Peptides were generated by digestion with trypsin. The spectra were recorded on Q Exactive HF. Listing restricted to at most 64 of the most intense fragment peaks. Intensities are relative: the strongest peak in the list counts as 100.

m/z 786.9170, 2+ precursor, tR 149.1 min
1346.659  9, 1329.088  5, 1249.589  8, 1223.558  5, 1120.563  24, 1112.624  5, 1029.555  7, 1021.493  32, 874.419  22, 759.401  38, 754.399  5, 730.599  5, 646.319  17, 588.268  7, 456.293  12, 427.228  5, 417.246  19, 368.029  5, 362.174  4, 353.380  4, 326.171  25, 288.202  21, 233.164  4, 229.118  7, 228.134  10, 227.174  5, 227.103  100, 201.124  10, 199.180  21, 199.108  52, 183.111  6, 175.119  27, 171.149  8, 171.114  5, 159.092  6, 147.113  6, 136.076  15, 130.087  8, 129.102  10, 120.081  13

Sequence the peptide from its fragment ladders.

Charge 2+ and m/z 786.9170 put the neutral mass of the precursor at 1571.819 Da.

y series, reading in from the C-terminus, initial value water plus a proton (19.018):
y1 175.119: +156.101 = R
y2 288.202: +113.083 = L/I
y3 417.246: +129.044 = E
y5 646.319: +229.073 = a gap that may be D + N (this step gives no order)
y6 759.401: +113.082 = L/I
y7 874.419: +115.018 = D
y8 1021.493: +147.074 = F
y9 1120.563: +99.070 = V
y11 1346.659: +226.096 = a gap that may be E + P (this step gives no order)
Gap from the last y ion to MH+: 226.17 = a mass that would fit L/I + L/I

So far the sequence reads [226.17][226.096]VFDL[229.073]ELR, with masses in place of the unread parts. L is written for L/I.

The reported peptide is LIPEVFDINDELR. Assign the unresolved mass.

The gap of 226.17 is LI, calculated 226.168.
The gap of 226.096 is PE, calculated 226.095.
The gap of 229.073 is ND, calculated 229.070.
Its calculated mass is 1571.820 Da, and the precursor gives 1571.819.

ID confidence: almost certain, 99%
Fragment matches:
immonium F 120.08
y1 175.12
internal-PE-28 199.11
a2 199.18
internal-EV-28 201.12
internal-PE 227.10
b2 227.17
internal-IN 228.13
internal-EV 229.12
y2 288.20
internal-PEV 326.17
internal-VFD 362.17
y3 417.25
internal-PEVFD 588.27
y5 646.32
y6 759.40
y7 874.42
y8 1021.49
y9 1120.56
y11 1346.66